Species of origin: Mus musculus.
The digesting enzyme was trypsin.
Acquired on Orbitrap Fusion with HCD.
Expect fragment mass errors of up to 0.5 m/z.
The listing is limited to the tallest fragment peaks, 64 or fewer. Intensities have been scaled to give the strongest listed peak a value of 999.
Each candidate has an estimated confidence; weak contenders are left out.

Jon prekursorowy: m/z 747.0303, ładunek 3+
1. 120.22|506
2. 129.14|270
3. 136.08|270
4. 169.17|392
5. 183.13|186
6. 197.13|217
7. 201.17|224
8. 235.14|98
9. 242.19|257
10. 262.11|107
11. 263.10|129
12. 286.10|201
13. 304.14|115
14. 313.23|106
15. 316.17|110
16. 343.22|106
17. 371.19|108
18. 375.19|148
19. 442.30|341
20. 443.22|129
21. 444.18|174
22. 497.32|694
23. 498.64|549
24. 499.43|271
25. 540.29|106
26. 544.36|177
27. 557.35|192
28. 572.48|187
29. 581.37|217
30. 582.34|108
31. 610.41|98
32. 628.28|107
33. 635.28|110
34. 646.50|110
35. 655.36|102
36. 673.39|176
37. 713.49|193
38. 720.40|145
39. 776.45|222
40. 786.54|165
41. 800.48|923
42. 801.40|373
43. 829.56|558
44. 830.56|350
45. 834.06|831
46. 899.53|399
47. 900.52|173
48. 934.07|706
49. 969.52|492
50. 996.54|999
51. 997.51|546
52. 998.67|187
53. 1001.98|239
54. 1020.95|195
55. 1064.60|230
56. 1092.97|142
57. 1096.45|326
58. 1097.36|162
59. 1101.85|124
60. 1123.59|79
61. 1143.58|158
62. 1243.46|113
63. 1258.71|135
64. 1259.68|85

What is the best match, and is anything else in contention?
LQAEDYNFDFPVSCLPGPVK 99%

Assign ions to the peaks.
343.22  y3 +PVK
497.32  y5 +PG
610.41  y6 +L
713.49  y7 +C
800.48  y8 +S
899.53  y9 +V
996.54  y10 +P
498.64  y10²⁺
1143.58  y11 +F
572.48  y11²⁺
1258.71  y12 +D
242.19  b2 +LQ
313.23  b3 +A
442.30  b4 +E
557.35  b5 +D
1096.45  b9
1243.46  b10 +F
129.14  y1-H2O
540.29  b5-NH3
720.40  b6 or b12²⁺
120.22  imm F
136.08  imm Y
443.22  b4 13C
801.40  y8 13C
900.52  y9 13C
1097.36  b9 13C
1259.68  y12 13C

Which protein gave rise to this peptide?
Sphingomyelin phosphodiesterase 4 (Smpd4, Q6ZPR5), residues 100 to 119.

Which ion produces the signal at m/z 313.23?
m/z 313.23 = b3; the first 3 residues (LQA), charge 1+.

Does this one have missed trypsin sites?
None present.

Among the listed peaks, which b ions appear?
b2, b3, b4, b5, b9 and b10.